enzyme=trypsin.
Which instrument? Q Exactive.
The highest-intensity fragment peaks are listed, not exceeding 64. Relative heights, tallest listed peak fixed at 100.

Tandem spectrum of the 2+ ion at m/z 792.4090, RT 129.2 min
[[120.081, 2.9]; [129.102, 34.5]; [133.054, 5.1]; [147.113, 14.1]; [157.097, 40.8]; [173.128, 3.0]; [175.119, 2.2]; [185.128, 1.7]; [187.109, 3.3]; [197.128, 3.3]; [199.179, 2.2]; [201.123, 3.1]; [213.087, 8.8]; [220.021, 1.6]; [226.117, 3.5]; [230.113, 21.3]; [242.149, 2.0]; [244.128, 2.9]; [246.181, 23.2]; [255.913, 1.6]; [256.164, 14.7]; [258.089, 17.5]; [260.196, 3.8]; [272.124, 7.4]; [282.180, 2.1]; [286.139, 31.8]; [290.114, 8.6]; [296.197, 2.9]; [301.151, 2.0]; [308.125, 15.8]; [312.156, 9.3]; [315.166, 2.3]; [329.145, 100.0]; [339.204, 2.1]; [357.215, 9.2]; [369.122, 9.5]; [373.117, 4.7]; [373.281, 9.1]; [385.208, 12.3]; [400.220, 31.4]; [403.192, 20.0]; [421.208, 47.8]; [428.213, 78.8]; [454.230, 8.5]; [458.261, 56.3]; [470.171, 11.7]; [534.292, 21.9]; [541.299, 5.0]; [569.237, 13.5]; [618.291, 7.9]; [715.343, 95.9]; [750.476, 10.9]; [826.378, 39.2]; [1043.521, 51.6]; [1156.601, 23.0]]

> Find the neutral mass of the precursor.
The m/z less the proton mass (1.00728), all multiplied by 2, is 1582.803 Da.

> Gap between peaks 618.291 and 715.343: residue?
The separation is 97.052, consistent with proline (P) at residue mass 97.053.

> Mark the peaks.
147.113	y1
246.181	y2
458.261	y4
618.291	y5
715.343	y6
1043.521	y9
1156.601	y10
157.097	b1
329.145	b3
428.213	b4
541.299	b5
826.378	y7-NH3
129.102	a1
301.151	a3
400.220	a4
173.128	internal IS-CO
201.123	internal IS
213.087	internal PD
226.117	internal QP
242.149	internal IQ
258.089	internal PC(cam)
272.124	internal GDV
312.156	internal PDV
339.204	internal IQP
373.117	internal C(cam)PD
385.208	internal GDVI
470.171	internal PC(cam)PD
569.237	internal PC(cam)PDV

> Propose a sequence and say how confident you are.
1. (carb)-LGDVISIQPC(cam)PDVK	0.90

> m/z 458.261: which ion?
mz=458.261; ion=y4; description=the last 4 residues (PDVK), charge 1+

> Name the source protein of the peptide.
Transitional endoplasmic reticulum ATPase (VCP, P55072), residues 96 to 109.